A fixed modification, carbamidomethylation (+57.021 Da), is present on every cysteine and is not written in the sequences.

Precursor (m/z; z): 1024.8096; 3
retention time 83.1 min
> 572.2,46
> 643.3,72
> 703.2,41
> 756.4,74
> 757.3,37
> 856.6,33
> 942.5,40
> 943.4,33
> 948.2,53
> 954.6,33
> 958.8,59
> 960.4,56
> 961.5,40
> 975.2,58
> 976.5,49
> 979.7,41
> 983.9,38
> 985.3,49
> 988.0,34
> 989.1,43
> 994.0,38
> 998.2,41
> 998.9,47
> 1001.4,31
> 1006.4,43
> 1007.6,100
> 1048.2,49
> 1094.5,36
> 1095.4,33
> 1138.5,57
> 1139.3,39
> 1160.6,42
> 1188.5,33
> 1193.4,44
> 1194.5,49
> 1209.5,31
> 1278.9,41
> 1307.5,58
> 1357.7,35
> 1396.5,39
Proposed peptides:
* VPM[+15.9949]NGFAELYGSNGPQSFTVEQWGTPDK [good]
Monoisotopic mass: 3071.3971 Da | Precursor mass error: +3.2 ppm | Share of listed intensity explained: 33% | Source protein: E3 ubiquitin-protein ligase NEDD4 (Nedd4, P46935) | Precursor neutral mass: 3071.407 Da
Assigned peaks:
> 572.2,46 unassigned
> 643.3,72 unassigned
> 703.2,41 y6
> 756.4,74 unassigned
> 757.3,37 unassigned
> 856.6,33 unassigned
> 942.5,40 unassigned
> 943.4,33 unassigned
> 948.2,53 unassigned
> 954.6,33 unassigned
> 958.8,59 unassigned
> 960.4,56 y8
> 961.5,40 y8 iso1
> 975.2,58 b9
> 976.5,49 unassigned
> 979.7,41 unassigned
> 983.9,38 unassigned
> 985.3,49 unassigned
> 988.0,34 unassigned
> 989.1,43 unassigned
> 994.0,38 unassigned
> 998.2,41 unassigned
> 998.9,47 unassigned
> 1001.4,31 unassigned
> 1006.4,43 unassigned
> 1007.6,100 b19(2+)
> 1048.2,49 unassigned
> 1094.5,36 unassigned
> 1095.4,33 unassigned
> 1138.5,57 b10
> 1139.3,39 b10 iso1
> 1160.6,42 y10
> 1188.5,33 unassigned
> 1193.4,44 unassigned
> 1194.5,49 unassigned
> 1209.5,31 unassigned
> 1278.9,41 b23(2+)
> 1307.5,58 y11
> 1357.7,35 b25(2+)
> 1396.5,39 b13

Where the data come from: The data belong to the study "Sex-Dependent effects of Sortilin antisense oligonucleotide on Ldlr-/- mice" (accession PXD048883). The sample was obtained from Mus musculus. Conditions of this sample: material: aortic arch; genotype: Ldlr knockout; medium: high-fat diet; time: 15 weeks of treatment; treatment: control antisense oligonucleotide (ASO-CT). Protein cleavage by trypsin. Acquisition: CID on Orbitrap Fusion Lumos. Fragment m/z values are accurate only to about 0.5.